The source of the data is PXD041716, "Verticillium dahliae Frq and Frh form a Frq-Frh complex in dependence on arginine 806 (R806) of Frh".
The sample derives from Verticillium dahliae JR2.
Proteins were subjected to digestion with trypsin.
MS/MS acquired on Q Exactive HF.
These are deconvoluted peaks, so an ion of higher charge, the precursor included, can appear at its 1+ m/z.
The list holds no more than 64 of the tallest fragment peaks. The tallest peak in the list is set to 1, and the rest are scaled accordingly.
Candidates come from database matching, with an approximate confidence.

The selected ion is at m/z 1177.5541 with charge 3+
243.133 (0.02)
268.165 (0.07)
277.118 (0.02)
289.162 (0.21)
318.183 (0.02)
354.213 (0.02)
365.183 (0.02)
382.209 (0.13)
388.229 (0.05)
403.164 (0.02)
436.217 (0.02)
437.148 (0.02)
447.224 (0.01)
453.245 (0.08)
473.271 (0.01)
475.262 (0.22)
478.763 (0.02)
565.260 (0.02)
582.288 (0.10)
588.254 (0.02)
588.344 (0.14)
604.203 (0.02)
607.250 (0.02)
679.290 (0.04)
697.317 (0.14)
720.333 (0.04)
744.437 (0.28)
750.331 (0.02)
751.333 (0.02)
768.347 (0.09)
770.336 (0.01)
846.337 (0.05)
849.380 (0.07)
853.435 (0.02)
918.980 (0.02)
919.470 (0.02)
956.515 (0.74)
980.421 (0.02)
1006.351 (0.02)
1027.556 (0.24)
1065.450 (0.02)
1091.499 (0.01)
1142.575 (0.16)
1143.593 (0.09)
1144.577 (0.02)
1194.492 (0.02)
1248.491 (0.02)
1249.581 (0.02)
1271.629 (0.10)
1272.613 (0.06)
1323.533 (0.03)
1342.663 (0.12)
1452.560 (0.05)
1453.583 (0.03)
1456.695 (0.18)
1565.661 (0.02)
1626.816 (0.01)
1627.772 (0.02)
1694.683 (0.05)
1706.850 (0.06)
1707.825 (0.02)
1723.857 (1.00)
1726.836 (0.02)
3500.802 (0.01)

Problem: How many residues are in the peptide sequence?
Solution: 33 amino acid residues.

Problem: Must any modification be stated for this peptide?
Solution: Yes, modified as follows: carbamidomethylation on C5.

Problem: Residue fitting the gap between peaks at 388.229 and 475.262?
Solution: Gap: 87.033 | Match: serine (S) | Residue mass: 87.032

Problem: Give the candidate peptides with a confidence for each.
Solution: GLFEC[Carbamidomethyl]LESEEEELEIPGLNAEDAPDGVISVGGR [99%]

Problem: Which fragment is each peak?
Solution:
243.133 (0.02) [int(LE)]
268.165 (0.07) [int(IPG)]
277.118 (0.02) [int(FE)]
289.162 (0.21) [y3]
318.183 (0.02) [b3]
354.213 (0.02) [unknown]
365.183 (0.02) [unknown]
382.209 (0.13) [int(PGLN)]
388.229 (0.05) [y4]
403.164 (0.02) [int(EC[Carbamidomethyl]L)]
436.217 (0.02) [unknown]
437.148 (0.02) [int(FEC[Carbamidomethyl])]
447.224 (0.01) [b4]
453.245 (0.08) [int(PGLNA)]
473.271 (0.01) [unknown]
475.262 (0.22) [y5]
478.763 (0.02) [y10^2]
565.260 (0.02) [unknown]
582.288 (0.10) [int(PGLNAE)]
588.254 (0.02) [unknown]
588.344 (0.14) [y6]
604.203 (0.02) [unknown]
607.250 (0.02) [b5]
679.290 (0.04) [unknown]
697.317 (0.14) [unknown]
720.333 (0.04) [b6]
744.437 (0.28) [y8]
750.331 (0.02) [unknown]
751.333 (0.02) [unknown]
768.347 (0.09) [unknown]
770.336 (0.01) [unknown]
846.337 (0.05) [unknown]
849.380 (0.07) [b7]
853.435 (0.02) [y18-H2O^2]
918.980 (0.02) [y19^2]
919.470 (0.02) [unknown]
956.515 (0.74) [y10]
980.421 (0.02) [unknown]
1006.351 (0.02) [unknown]
1027.556 (0.24) [y11]
1065.450 (0.02) [b9]
1091.499 (0.01) [unknown]
1142.575 (0.16) [y12]
1143.593 (0.09) [unknown]
1144.577 (0.02) [unknown]
1194.492 (0.02) [b10]
1248.491 (0.02) [unknown]
1249.581 (0.02) [unknown]
1271.629 (0.10) [y13]
1272.613 (0.06) [unknown]
1323.533 (0.03) [b11]
1342.663 (0.12) [y14]
1452.560 (0.05) [b12]
1453.583 (0.03) [unknown]
1456.695 (0.18) [y15]
1565.661 (0.02) [b13]
1626.816 (0.01) [y17]
1627.772 (0.02) [unknown]
1694.683 (0.05) [b14]
1706.850 (0.06) [y18-NH3]
1707.825 (0.02) [unknown]
1723.857 (1.00) [y18]
1726.836 (0.02) [unknown]
3500.802 (0.01) [unknown]